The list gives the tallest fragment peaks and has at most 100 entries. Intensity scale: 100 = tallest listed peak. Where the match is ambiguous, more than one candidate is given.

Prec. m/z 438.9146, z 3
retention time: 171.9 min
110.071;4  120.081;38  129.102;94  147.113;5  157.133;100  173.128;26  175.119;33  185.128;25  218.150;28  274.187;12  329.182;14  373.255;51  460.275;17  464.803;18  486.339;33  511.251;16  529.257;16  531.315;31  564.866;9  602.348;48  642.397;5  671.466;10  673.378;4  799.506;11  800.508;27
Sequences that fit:
* QATLDLAAALEAK | 99%
Elemental formula: C57H99N15O20
Theoretical neutral mass: 1313.7191 Da
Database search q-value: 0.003
From protein: ATP-dependent RNA helicase DeaD (deaD, Q88LR1)
Protein positions: 256-268
Species: Pseudomonas putida
Observed mass: 1313.722 Da
Residues the ladder does not order: Q1-D5, L10-E11
Annotation:
ion	m/z
y1-H2O	129.102
y1	147.113
y2	218.150
y3-H2O	329.182
y4	460.275
b5-H2O	511.251
b5	529.257
y5	531.315
y6	602.348
y7	673.378

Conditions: Organism of origin: Pseudomonas putida KT2440. Experimental condition: strain: PaW85 (KT2440 isogenic); material: whole cells; genotype: truA deletion; medium: M9 glucose + casamino acids; time: mid-log phase. Peptides were produced with trypsin as the protease. MS used: LTQ Orbitrap XL.